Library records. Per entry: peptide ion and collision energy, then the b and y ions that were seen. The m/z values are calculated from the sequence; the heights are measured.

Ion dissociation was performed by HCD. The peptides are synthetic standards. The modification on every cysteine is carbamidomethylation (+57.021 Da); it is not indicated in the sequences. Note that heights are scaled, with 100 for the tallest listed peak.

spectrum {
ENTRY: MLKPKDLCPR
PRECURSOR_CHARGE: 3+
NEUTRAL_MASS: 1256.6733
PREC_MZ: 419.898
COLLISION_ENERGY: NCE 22
m/z (Th), I(rel), annotation
507.28, 100, y8++
563.82, 88, y9++
443.23, 62, y7++
245.13, 14, b2+
432.20, 14, y3+
885.46, 13, y7+
272.17, 10, y2+
660.31, 9, y5+
545.29, 8, y4+
373.23, 5, b3+
175.12, 4, y1+
357.20, 4, b6++
788.41, 4, y6+
413.75, 3, b7++
493.76, 3, b8++
598.37, 3, b5+
299.69, 2, b5++
542.29, 2, b9++
394.71, 2, y6++
713.40, 1, b6+
}

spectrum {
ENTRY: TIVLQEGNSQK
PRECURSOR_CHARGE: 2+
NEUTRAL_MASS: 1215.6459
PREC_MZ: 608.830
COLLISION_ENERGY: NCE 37
m/z (Th), I(rel), annotation
215.14, 100, b2+
533.27, 23, y5+
314.21, 22, b3+
662.31, 20, y6+
903.45, 18, y8+
1002.52, 15, y9+
362.20, 14, y3+
790.37, 12, y7+
476.25, 6, y4+
147.11, 5, y1+
275.17, 5, y2+
427.29, 1, b4+
452.23, 1, y8++
395.69, 1, y7++
1115.61, 1, y10+
267.14, 1, y5++
}

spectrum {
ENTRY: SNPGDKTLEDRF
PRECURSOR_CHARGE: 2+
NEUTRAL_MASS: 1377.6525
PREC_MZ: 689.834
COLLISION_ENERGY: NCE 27
m/z (Th), I(rel), annotation
589.30, 100, y10++
1177.58, 9, y10+
202.08, 7, b2+
780.39, 7, y6+
322.19, 5, y2+
437.21, 5, y3+
679.34, 4, y5+
908.48, 4, y7+
646.32, 4, y11++
607.29, 3, b11++
566.26, 3, y4+
}

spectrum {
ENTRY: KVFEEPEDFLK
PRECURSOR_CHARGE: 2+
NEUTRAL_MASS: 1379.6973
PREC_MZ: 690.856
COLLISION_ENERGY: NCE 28
m/z (Th), I(rel), annotation
1153.54, 100, y9+
748.39, 42, y6+
1252.61, 35, y10+
1006.47, 24, y8+
877.43, 21, y7+
974.45, 19, b8+
1121.52, 15, b9+
407.27, 15, y3+
228.17, 14, b2+
1234.60, 13, b10+
147.11, 13, y1+
633.32, 11, b5+
859.42, 9, b7+
260.20, 9, y2+
522.29, 8, y4+
504.28, 6, b4+
375.24, 5, b3+
730.38, 3, b6+
487.73, 2, b8++
577.27, 2, y9++
}

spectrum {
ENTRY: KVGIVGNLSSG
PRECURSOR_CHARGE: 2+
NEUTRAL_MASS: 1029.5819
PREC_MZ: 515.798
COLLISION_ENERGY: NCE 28
m/z (Th), I(rel), annotation
163.07, 100, y2+
868.53, 68, b9+
781.49, 66, b8+
668.41, 51, b7+
497.34, 26, b5+
250.10, 23, y3+
398.28, 22, b4+
633.32, 16, y7+
434.77, 13, b9++
391.25, 8, b8++
334.71, 7, b7++
534.25, 6, y6+
228.17, 5, b2+
363.19, 4, y4+
478.28, 3, b10++
}

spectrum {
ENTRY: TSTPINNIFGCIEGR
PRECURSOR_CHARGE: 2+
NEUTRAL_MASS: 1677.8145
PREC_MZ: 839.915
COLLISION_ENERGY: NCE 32
m/z (Th), I(rel), annotation
838.39, 100, y7+
1179.56, 63, y10+
691.32, 44, y6+
695.35, 40, y12++
1389.69, 35, y12+
1065.51, 29, y9+
951.47, 25, y8+
232.14, 19, y2+
1292.64, 11, y11+
745.87, 11, y13++
361.18, 11, y3+
634.30, 6, y5+
728.36, 6, b7+
175.12, 5, y1+
474.27, 4, y4+
189.09, 3, b2+
1490.74, 3, y13+
500.27, 2, b5+
841.44, 2, b8+
}

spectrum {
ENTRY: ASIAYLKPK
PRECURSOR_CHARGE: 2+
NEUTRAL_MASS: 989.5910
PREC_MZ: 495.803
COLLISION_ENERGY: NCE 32
m/z (Th), I(rel), annotation
719.45, 100, y6+
648.41, 65, y5+
244.17, 42, y2+
147.11, 25, y1+
485.34, 24, y4+
159.08, 23, b2+
272.16, 23, b3+
372.26, 22, y3+
416.77, 20, y7++
343.20, 14, b4+
832.53, 14, y7+
360.23, 9, y6++
460.28, 8, y8++
324.71, 5, y5++
}

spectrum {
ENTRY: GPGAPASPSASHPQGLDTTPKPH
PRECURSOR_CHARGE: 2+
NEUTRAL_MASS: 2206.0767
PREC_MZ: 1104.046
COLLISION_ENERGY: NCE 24
m/z (Th), I(rel), annotation
962.98, 100, y19++
1027.01, 90, y21++
1190.62, 62, y11+
1017.47, 53, b12+
478.28, 52, y4+
680.37, 45, y6+
977.98, 43, b21++
253.13, 37, y2+
1669.83, 33, y16+
1729.81, 26, b19+
1527.72, 23, b17+
538.26, 22, b7+
283.14, 17, b4+
451.23, 15, b6+
1414.71, 12, y13+
880.42, 10, b11+
1954.96, 9, b21+
}

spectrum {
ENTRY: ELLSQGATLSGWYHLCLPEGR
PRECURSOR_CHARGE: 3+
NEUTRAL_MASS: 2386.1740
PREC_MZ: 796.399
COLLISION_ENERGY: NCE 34
m/z (Th), I(rel), annotation
243.13, 100, b2+
981.49, 89, y8+
458.24, 89, y4+
844.43, 75, y7+
731.35, 75, y6+
908.94, 61, b16++
908.94, 61, y16++
1144.56, 57, y9+
1474.69, 52, y12+
737.85, 51, y12++
844.91, 46, y14++
1387.66, 38, y11+
1016.49, 36, y18++
232.14, 35, y2+
571.32, 32, y5+
491.25, 26, y8++
794.39, 22, y13++
694.33, 21, y11++
880.43, 19, y15++
1330.64, 15, y10+
356.22, 15, b3+
175.12, 14, y1+
572.78, 6, y9++
443.25, 6, b4+
1587.77, 5, y13+
1688.82, 5, y14+
665.82, 4, y10++
}

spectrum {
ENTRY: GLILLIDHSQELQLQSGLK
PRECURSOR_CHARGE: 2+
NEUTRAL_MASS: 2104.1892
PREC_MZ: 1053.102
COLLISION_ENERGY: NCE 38
m/z (Th), I(rel), annotation
284.20, 100, b3+
397.28, 55, b4+
404.25, 28, y4+
147.11, 16, y1+
510.36, 15, b5+
645.39, 15, y6+
532.31, 13, y5+
1230.67, 13, y11+
317.22, 13, y3+
1219.67, 13, b11+
171.11, 13, b2+
886.54, 11, y8+
773.45, 10, y7+
1367.73, 9, y12+
1332.75, 7, b12+
1482.75, 7, y13+
1015.58, 7, y9+
1460.81, 6, b13+
260.20, 5, y2+
875.53, 5, b8+
962.57, 5, b9+
1090.63, 5, b10+
1143.64, 4, y10+
610.34, 4, b11++
684.37, 4, y12++
1595.84, 3, y14+
854.97, 3, y15++
623.45, 3, b6+
741.88, 3, y13++
1573.89, 1, b14+
911.51, 1, y16++
798.42, 1, y14++
}

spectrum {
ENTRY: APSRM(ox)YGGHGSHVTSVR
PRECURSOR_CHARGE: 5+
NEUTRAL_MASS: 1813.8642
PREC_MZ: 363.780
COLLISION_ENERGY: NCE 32
m/z (Th), I(rel), annotation
462.27, 100, y4+
361.22, 40, y3+
561.34, 28, y5+
175.12, 24, y1+
349.70, 9, y6++
547.28, 8, y11++
842.45, 6, y8+
274.19, 6, y2+
421.73, 6, y8++
490.26, 5, y9++
698.39, 5, y6+
549.60, 5, y15+++
327.17, 3, y9+++
785.43, 3, y7+
702.33, 2, y13++
393.22, 2, y7++
169.10, 1, b2+
518.77, 1, y10++
515.73, 1, b10++
346.18, 1, y10+++
281.17, 1, y5++
}

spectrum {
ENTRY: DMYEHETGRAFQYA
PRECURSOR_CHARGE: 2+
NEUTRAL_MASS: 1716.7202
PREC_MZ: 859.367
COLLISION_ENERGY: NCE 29
m/z (Th), I(rel), annotation
733.31, 100, b12++
913.45, 56, y8+
590.28, 56, y10++
1042.50, 54, y9+
1179.55, 43, y10+
814.84, 42, b13++
247.07, 30, b2+
736.33, 25, y12++
812.40, 25, y7+
676.24, 22, b5+
805.28, 20, b6+
410.14, 19, b3+
253.12, 18, y2+
669.28, 18, b11++
1308.60, 14, y11+
654.80, 12, y11++
595.75, 10, b10++
1337.56, 7, b11+
906.33, 6, b7+
1119.45, 6, b9+
539.18, 6, b4+
1190.49, 5, b10+
381.18, 4, y3+
755.38, 4, y6+
}